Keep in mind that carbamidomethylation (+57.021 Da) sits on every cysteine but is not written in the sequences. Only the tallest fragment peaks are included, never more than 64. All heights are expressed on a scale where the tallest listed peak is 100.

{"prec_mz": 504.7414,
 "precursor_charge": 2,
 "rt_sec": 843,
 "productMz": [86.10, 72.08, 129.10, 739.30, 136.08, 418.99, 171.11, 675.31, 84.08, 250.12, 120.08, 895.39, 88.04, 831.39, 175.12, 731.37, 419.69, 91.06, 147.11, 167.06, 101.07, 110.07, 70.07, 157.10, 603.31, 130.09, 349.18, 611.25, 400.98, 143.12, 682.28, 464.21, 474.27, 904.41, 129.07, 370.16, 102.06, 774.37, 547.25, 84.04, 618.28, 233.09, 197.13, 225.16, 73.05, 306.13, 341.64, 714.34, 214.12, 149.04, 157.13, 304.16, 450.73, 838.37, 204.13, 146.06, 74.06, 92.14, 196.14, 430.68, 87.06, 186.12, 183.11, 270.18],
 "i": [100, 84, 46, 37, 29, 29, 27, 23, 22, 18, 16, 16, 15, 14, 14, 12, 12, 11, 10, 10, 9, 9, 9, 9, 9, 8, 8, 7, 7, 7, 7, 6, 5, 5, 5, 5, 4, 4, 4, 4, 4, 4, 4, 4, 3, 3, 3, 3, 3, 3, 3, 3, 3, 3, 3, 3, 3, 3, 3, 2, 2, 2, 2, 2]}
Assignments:
175.12  y1
349.18  y3
464.21  y4
611.25  y5
306.13  y5²⁺
682.28  y6
341.64  y6²⁺
739.30  y7
370.16  y7²⁺
838.37  y8
419.69  y8²⁺
895.39  y9
171.11  b2
270.18  b3
547.25  y5-CH4SO
618.28  y6-CH4SO
675.31  y7-CH4SO
774.37  y8-CH4SO
831.39  y9-CH4SO
143.12  a2
101.07  internal-GA-CO
129.07  internal-GA
129.10  internal-GV-CO
157.10  internal-GV
214.12  internal-GVG
72.08  Imm-V
86.10  Imm-L/I
88.04  Imm-D
Best hit: IGVGAM[Oxidation]DSSR 99%
PTMs: oxidation on M6; Elemental formula: C39H69N13O16S; Theoretical neutral mass: 1007.4706 Da; Precursor mass error: -2.3 ppm; Bonds covered: 8 of 9; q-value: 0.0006; Organism: Acetivibrio thermocellus; Measured neutral mass: 1007.468 Da

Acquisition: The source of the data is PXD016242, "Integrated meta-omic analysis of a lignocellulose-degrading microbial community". Conditions of this sample: organism: SEM1b microbial consortium (Ruminiclostridium thermocellum, Coprothermobacter proteolyticus, Methanothermobacter thermautotrophicus and others); material: cells from culture; medium: spruce cellulose medium; time: 23 h. Enzyme: trypsin. The mass spectrometer used was Q Exactive, with HCD as the fragmentation method.